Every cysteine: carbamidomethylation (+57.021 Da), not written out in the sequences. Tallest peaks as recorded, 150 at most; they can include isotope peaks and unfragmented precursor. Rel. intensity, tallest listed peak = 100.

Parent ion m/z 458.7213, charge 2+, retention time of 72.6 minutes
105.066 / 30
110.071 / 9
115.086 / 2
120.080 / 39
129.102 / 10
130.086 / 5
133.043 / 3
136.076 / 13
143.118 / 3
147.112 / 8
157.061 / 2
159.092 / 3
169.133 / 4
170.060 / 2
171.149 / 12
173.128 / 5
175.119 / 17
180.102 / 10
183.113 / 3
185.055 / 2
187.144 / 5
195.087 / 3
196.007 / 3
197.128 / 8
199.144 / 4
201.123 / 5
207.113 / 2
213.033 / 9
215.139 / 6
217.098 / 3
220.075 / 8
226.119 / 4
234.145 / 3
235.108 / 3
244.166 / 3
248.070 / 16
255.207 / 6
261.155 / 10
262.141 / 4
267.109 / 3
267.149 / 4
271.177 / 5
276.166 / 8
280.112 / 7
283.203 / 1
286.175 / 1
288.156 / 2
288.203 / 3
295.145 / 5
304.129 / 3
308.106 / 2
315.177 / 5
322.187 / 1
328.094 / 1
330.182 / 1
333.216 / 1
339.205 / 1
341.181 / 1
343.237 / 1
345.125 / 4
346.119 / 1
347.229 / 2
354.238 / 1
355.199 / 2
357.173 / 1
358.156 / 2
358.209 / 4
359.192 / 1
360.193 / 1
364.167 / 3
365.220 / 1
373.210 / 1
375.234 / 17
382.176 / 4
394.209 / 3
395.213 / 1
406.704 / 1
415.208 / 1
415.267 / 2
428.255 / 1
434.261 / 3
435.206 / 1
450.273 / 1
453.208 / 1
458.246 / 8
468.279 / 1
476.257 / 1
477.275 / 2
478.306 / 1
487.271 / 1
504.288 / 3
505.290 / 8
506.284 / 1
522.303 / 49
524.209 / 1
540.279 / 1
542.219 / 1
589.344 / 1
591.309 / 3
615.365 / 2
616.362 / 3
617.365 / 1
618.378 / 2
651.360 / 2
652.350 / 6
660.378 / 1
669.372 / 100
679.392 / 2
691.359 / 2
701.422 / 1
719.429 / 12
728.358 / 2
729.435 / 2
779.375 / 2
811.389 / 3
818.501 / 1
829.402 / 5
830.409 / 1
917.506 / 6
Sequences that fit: {"SCFFSLR": "confident, 99%"}
Molecular formula: C41H61N11O11S
Monoisotopic mass: 915.4273 Da
Precursor mass error: +0.8 ppm
Intensity explained: 51%
Bonds covered: 6 of 6
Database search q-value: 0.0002
Source protein: Uncharacterized protein (g.18179, A0A1B6FYU9)
Location: 87-93
Ion assignments: 669.372 [y5] | 522.303 [y4] | 120.080 [immonium F] | 175.119 [y1] | 375.234 [y3] | 248.070 [b2] | 220.075 [a2] | 280.112 [internal-CF-CO] | 652.350 [y5-NH3] | 173.128 [internal-SL-CO] | 201.123 [internal-SL] | 271.177 [y2-NH3] | 829.402 [y6] | 295.145 [internal-FF] | 382.176 [internal-FFS] | 267.149 [internal-FF-CO] | 358.209 [y3-NH3] | 364.167 [internal-FFS-H2O] | 811.389 [y6-H2O] | 288.203 [y2] | 504.288 [y4-H2O] | 235.108 [internal-FS] | 133.043 [immonium C(cam)] | 217.098 [internal-FS-H2O] | 183.113 [internal-SL-H2O] | 207.113 [internal-FS-CO] | 651.360 [y5-H2O] | 308.106 [internal-CF] | 415.208 [y6++] | 830.409 [y6 iso1]

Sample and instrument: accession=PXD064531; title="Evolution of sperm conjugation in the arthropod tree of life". Experimental condition: organism: Cuerna striata; material: spermatostyles (pooled from several males); extract: SDS-PAGE gel slice, in-gel tryptic digest; fraction: gel slice 3. Protease used: trypsin. The instrument in this experiment was Orbitrap Fusion Lumos.